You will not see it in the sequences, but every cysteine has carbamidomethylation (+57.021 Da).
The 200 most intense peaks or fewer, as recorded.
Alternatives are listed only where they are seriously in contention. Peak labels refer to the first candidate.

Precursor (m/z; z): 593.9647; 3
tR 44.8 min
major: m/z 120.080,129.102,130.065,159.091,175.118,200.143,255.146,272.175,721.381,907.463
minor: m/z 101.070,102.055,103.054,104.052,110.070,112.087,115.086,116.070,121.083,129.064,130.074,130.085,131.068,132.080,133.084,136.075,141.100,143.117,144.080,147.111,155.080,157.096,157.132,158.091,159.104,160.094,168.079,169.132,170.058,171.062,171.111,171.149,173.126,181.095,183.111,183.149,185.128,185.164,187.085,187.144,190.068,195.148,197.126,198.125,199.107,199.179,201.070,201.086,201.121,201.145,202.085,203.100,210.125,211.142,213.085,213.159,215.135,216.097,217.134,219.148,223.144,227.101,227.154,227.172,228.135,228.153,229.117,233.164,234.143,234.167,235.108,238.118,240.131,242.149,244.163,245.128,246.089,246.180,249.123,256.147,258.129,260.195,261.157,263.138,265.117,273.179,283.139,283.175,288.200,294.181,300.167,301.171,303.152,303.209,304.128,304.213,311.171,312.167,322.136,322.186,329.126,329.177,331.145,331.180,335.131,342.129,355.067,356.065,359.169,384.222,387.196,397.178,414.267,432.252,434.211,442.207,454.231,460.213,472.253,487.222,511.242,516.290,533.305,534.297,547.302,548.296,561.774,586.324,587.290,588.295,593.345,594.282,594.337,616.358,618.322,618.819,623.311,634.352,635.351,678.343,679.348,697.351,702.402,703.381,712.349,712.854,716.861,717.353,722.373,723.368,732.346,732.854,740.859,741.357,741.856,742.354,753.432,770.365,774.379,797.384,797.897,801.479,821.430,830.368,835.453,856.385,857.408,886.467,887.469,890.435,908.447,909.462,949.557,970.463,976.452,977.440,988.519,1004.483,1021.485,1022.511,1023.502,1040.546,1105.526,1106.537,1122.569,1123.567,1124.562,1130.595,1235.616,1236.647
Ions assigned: y(1)+ = 175.118 | y(2)+ = 303.209 | y(3)+ = 432.252 | y(4)+ = 533.305 | y(5)+ = 634.352 | y(6)+ = 721.381 | y(7)+ = 907.463 | y(7)++ = 454.231 | y(8)+ = 1021.485 | y(9)+ = 1122.569 | y(9)++ = 561.774 | y(10)+ = 1235.616 | y(10)++ = 618.322 | y(12)++ = 712.349 | y(13)++ = 740.859 | b(2)+ = 300.167 | y(1)-NH3+ = 158.091 | y(6)-H2O+ = 703.381 | y(7)-NH3+ = 890.435 | y(8)-NH3+ = 1004.483 | y(9)-NH3+ = 1105.526 | y(13)-NH3++ = 732.346 | b(8)-NH3+ = 856.385 | a(2)+ = 272.175 | internal-LGG = 228.135 | internal-GGM = 246.089 | imm. E = 102.055 | imm. M = 104.052 | imm. R-NH3 = 112.087 | imm. W = 159.091 | imm. W iso1 = 160.094 | a(2)+ iso1 = 273.179 | b(2)+ iso1 = 301.171 | y(2)+ iso1 = 304.213 | y(10)++ iso1 = 618.819 | y(5)+ iso1 = 635.351 | y(12)++ iso1 = 712.854 | y(13)-NH3++ iso1 = 732.854 | y(13)++ iso1 = 741.357 | y(13)++ iso2 = 741.856 | y(13)++ iso3 = 742.354 | y(9)-NH3+ iso1 = 1106.537 | y(9)+ iso1 = 1123.567 | y(9)+ iso2 = 1124.562
Match: WLGGMLTNWSTTEKR 99%
Mods: none
Monoisotopic mass: 1778.8774 Da
Error: -2.9 ppm
Intensity explained: 40%
Cleavages seen: 12 of 14
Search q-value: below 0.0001
Protein: Small ribosomal subunit protein uS2c (rps2, P56797)
Observed mass: 1778.872 Da

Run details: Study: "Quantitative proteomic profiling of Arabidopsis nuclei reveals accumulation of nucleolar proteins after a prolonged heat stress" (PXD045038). Sample species: Arabidopsis thaliana. Conditions of this sample: strain: Col-0; material: seedling nuclei; time: 15-day-old seedlings; medium: MS medium with 1% sucrose; extract: nuclear protein extract. Protein cleavage by trypsin. MS instrument: Q Exactive Plus.